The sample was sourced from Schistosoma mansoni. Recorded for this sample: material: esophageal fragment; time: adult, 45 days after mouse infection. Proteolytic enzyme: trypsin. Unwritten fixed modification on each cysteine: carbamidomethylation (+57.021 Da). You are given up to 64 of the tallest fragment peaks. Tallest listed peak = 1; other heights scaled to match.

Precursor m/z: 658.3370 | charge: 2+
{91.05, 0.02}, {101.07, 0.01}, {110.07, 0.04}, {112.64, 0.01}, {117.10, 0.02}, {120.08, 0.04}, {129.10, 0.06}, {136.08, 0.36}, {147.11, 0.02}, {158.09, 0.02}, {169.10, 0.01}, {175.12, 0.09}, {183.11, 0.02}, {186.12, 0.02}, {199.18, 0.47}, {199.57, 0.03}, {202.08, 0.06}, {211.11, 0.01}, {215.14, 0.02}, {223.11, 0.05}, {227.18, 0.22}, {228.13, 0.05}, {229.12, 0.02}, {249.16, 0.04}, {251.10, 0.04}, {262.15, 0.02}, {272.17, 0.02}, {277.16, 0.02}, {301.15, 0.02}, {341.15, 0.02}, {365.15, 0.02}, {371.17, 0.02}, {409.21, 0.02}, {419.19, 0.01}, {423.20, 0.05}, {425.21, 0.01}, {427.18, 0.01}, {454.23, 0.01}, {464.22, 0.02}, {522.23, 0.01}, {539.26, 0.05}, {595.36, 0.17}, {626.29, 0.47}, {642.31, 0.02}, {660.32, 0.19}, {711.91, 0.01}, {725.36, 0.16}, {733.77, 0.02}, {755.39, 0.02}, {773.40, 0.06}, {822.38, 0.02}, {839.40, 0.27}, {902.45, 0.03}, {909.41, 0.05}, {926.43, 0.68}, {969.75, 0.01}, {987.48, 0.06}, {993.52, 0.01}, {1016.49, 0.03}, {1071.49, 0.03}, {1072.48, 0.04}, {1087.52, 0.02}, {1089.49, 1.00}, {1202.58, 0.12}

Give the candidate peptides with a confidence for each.
ILYSNVSNYSR [very strong]

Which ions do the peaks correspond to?
175.12: y1; 262.15: y2; 425.21: y3; 539.26: y4; 626.29: y5; 725.36: y6; 839.40: y7; 926.43: y8; 1089.49: y9; 1202.58: y10; 227.18: b2; 158.09: y1-NH3; 522.23: y4-NH3; 822.38: y7-NH3; 909.41: y8-NH3; 1071.49: y9-H2O; 1072.48: y9-NH3; 199.18: a2; 202.08: internal SN; 223.11: internal YS-CO; 249.16: internal LY-CO; 251.10: internal YS; 277.16: internal LY; 301.15: internal SNV; 365.15: internal YSN; 136.08: Y immonium